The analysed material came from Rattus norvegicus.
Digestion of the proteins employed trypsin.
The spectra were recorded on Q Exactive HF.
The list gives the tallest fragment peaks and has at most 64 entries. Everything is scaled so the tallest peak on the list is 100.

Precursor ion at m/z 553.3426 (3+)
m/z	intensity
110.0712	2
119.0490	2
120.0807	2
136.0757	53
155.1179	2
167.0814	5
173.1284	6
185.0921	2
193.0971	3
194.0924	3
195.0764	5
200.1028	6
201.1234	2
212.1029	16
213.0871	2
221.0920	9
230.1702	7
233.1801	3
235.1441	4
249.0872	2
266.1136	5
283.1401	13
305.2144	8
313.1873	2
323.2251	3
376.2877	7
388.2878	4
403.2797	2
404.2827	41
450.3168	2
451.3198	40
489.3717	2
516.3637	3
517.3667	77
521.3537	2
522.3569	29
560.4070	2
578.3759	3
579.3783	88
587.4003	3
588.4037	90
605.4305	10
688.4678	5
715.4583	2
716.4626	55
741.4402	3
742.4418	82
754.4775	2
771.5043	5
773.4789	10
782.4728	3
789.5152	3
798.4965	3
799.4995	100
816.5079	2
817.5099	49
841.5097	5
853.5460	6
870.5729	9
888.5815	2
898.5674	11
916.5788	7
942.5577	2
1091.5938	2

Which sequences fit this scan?
(+304.21)-VIAQTVYGAK(+304.21)
Conf.: 99%

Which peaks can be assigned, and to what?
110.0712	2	?
119.0490	2	?
120.0807	2	?
136.0757	53	imm(Y)
155.1179	2	?
167.0814	5	?
173.1284	6	internal TV-CO
185.0921	2	?
193.0971	3	internal YG-CO
194.0924	3	?
195.0764	5	?
200.1028	6	internal AQ
201.1234	2	internal TV
212.1029	16	?
213.0871	2	?
221.0920	9	internal YG
230.1702	7	?
233.1801	3	?
235.1441	4	?
249.0872	2	?
266.1136	5	?
283.1401	13	?
305.2144	8	cleaved tag
313.1873	2	internal IAQ
323.2251	3	?
376.2877	7	a1
388.2878	4	?
403.2797	2	?
404.2827	41	b1
450.3168	2	?
451.3198	40	y1
489.3717	2	a2
516.3637	3	?
517.3667	77	b2
521.3537	2	?
522.3569	29	y2
560.4070	2	a3
578.3759	3	?
579.3783	88	y3
587.4003	3	?
588.4037	90	b3
605.4305	10	?
688.4678	5	a4
715.4583	2	?
716.4626	55	b4
741.4402	3	?
742.4418	82	y4
754.4775	2	?
771.5043	5	?
773.4789	10	?
782.4728	3	?
789.5152	3	a5
798.4965	3	?
799.4995	100	b5-H2O
816.5079	2	?
817.5099	49	b5
841.5097	5	y5
853.5460	6	?
870.5729	9	?
888.5815	2	a6
898.5674	11	b6-H2O
916.5788	7	b6
942.5577	2	y6
1091.5938	2	?

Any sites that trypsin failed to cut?
None.

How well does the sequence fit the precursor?
Theoretical m/z = 553.3426, thus error = 0.0 ppm.

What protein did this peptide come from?
Monofunctional C1-tetrahydrofolate synthase, mitochondrial (Mthfd1l, B2GUZ3), residues 870 to 879.

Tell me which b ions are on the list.
b1, b2, b3, b4, b5 and b6.